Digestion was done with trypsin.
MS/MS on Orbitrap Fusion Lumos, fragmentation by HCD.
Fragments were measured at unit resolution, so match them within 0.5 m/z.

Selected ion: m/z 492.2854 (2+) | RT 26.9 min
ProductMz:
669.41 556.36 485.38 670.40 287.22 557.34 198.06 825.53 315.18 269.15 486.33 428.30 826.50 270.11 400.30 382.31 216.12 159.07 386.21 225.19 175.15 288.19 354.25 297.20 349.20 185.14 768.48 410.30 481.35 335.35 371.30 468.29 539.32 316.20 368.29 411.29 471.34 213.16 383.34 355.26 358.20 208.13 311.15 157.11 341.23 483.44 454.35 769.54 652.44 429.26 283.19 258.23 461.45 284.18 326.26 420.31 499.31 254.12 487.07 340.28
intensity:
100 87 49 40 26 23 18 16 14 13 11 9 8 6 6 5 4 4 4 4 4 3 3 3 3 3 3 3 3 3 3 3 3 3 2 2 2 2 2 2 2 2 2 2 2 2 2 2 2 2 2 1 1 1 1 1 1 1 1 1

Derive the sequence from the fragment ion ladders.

Neutral mass 982.556 Da (precursor m/z 492.2854, 2+).

y-ion ladder, read starting at the C-terminus, from H2O plus a proton (19.018):
y1 175.15: +156.13 = R
y3 371.30: +196.15 = perhaps P + V (order unknown)
y(n) 485.38: +114.08 = tentatively N, or G + G
y(n) 556.36: +70.98 = A
y(n) 669.41: +113.05 = L/I
y(n) 768.48: +99.07 = V
y(n) 825.53: +57.05 = G
Subtracting the last y ion from MH+: 158.03 = perhaps A + S, or G + T (order unknown)

For the b series, read from the N-terminus and start from a proton (1.007):
b2 159.07: +158.06 = perhaps A + S, or G + T (order unknown)
b3 216.12: +57.05 = G
b4 315.18: +99.06 = V
b6 499.31: +184.13 = perhaps A + L/I, or P + S (order unknown)

From these steps alone: <158.06>GVLA<114.08><196.15>R. Mass does not tell L from I, so L stands for either.

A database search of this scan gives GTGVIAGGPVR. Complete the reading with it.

- GT: calculated 158.069, observed 158.06
- GG: calculated 114.043, observed 114.08
- PV: calculated 196.121, observed 196.15
Its calculated mass is 982.556 Da, and the precursor gives 982.556.

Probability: 0.99
Ion assignments:
157.11,y1-18
159.07,b2
175.15,y1
198.06,b3-18
216.12,b3
287.22,a4
297.20,b4-18
315.18,b4
335.35,y7^2+
354.25,y3-17
371.30,y3
400.30,a5
428.30,y4 or b5
468.29,y5-17
471.34,a6
481.35,b6-18
485.38,y5
486.33,y5 isotope
499.31,b6
556.36,y6
557.34,y6 isotope
669.41,y7
670.40,y7 isotope
768.48,y8
769.54,y8 isotope
825.53,y9
826.50,y9 isotope